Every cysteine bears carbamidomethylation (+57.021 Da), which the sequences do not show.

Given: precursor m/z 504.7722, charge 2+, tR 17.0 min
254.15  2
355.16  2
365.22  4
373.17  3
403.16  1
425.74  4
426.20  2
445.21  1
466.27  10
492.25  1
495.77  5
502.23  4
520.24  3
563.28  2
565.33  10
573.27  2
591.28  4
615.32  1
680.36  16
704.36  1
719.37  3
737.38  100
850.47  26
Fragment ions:
| m/z | ion |
|---|---|
| 254.15 | b3-H2O |
| 365.22 | y3 |
| 373.17 | int. GDVT |
| 425.74 | y8(2+) |
| 426.20 | b5-H2O |
| 466.27 | y4 |
| 495.77 | parent-H2O(2+) |
| 565.33 | y5 |
| 680.36 | y6 |
| 719.37 | y7-H2O |
| 737.38 | y7 |
| 850.47 | y8 |
Putative peptide: GTIGDVTFAK
Posterior probability: 99%
Other possibilities: -
PTMs: none
Calculated mass: 1007.5288 Da
Matched intensity: 89%
Cleavages seen: 6 of 9
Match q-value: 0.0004
Source protein: Purine nucleoside permease (DAPK24_012540, A0AAV5QZN4)
Neutral mass: 1007.530 Da
Stretches of unproven order: G1-T2, F8-K10

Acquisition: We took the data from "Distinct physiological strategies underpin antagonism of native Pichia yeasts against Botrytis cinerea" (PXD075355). The study covers Pichia kudriavzevii and Pichia kluyveri. The digesting enzyme was trypsin. The mass spectrometer used for acquisition was timsTOF Pro.